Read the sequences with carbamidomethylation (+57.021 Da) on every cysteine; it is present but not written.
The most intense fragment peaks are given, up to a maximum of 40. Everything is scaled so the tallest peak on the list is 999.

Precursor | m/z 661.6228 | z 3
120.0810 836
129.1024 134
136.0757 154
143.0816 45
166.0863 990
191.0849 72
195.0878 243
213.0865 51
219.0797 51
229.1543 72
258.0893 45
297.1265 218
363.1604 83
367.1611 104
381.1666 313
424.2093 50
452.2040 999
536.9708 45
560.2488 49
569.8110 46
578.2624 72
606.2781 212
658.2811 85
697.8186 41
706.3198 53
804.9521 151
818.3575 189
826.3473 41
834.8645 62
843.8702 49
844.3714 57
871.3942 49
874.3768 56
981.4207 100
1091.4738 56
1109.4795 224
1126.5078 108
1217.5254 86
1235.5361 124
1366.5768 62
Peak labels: 166.0863 [y1], 297.1265 [y2], 874.3768 [y8], 195.0878 [b2], 381.1666 [b3], 191.0849 [b3²⁺], 452.2040 [b4], 606.2781 [b6], 818.3575 [b8], 981.4207 [b9], 1109.4795 [b10], 706.3198 [b13²⁺], 843.8702 [b16²⁺], 363.1604 [b3-H2O], 1091.4738 [b10-H2O], 834.8645 [b16-H2O²⁺], 424.2093 [a4], 213.0865 [int PD], 219.0797 [int SM], 367.1611 [int PGPD], 658.2811 [int PGPDYQ], 120.0810 [Imm-F], 136.0757 [Imm-Y], 844.3714 [b16²⁺ M+1]
Proposed peptide: HGWAPGPDYQKSSMGSMF 99%
Calculated mass: 1981.8451 Da
Bond coverage: 10 of 17
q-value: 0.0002
Order taken from the database: H1-G2, P5-G6, P7-D8, K11-S13, M14-S16

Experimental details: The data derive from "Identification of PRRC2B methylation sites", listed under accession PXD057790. The sample was taken from Homo sapiens. Sample details: strain: HEK 293T; extract: chymotrypsin digest. Proteolysis was carried out with chymotrypsin. Instrument: Q Exactive; fragmentation: HCD.